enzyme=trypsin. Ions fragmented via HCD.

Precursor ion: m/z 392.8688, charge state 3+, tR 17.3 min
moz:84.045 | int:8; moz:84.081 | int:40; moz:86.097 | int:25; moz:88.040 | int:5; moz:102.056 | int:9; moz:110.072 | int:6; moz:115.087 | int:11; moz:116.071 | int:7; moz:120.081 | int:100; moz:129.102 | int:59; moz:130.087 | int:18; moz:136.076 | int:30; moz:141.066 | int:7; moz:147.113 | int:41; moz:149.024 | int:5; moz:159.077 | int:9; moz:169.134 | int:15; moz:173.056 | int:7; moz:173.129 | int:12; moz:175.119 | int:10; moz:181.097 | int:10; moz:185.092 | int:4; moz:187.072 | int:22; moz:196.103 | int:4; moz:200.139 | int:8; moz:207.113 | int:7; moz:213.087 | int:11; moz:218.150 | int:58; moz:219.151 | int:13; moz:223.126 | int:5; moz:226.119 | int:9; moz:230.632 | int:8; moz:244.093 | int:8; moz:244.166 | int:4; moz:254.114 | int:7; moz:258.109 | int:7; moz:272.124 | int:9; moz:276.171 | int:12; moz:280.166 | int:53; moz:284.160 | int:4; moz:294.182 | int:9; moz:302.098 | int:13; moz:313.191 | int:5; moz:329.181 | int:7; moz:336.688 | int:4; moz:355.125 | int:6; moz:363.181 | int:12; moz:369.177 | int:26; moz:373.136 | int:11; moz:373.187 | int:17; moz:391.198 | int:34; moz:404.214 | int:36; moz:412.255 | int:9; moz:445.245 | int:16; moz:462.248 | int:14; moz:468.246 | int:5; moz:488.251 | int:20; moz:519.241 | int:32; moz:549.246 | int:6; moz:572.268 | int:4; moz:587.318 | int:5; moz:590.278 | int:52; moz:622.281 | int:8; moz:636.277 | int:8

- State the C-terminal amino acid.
  K = lysine.

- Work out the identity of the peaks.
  [(147.113, "y1 +K"), (218.150, "y2 +A"), (404.214, "y4 +GE"), (519.241, "y5 +D"), (590.278, "y6 +A"), (276.171, "b2 +FK"), (391.198, "b3 +D"), (196.103, "b3++"), (488.251, "b4 +P"), (587.318, "b5 +V"), (129.102, "y1-H2O"), (130.087, "y1-NH3"), (200.139, "y2-H2O"), (329.181, "y3-H2O"), (572.268, "y6-H2O"), (373.187, "b3-H2O"), (159.077, "int. AD-CO"), (173.056, "int. DG"), (185.092, "int. DP-CO"), (187.072, "int. AD"), (213.087, "int. DP"), (244.093, "int. ADG"), (258.109, "int. GEA"), (302.098, "int. DGE"), (373.136, "int. ADGE"), (84.045, "E-H2O immonium"), (84.081, "K-NH3 immonium"), (88.040, "D immonium"), (102.056, "E immonium"), (120.081, "F immonium")]

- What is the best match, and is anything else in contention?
  FKDPVADGEAK, 0.99

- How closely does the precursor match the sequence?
  Theoretical m/z 392.8680; mass error +2.0 ppm.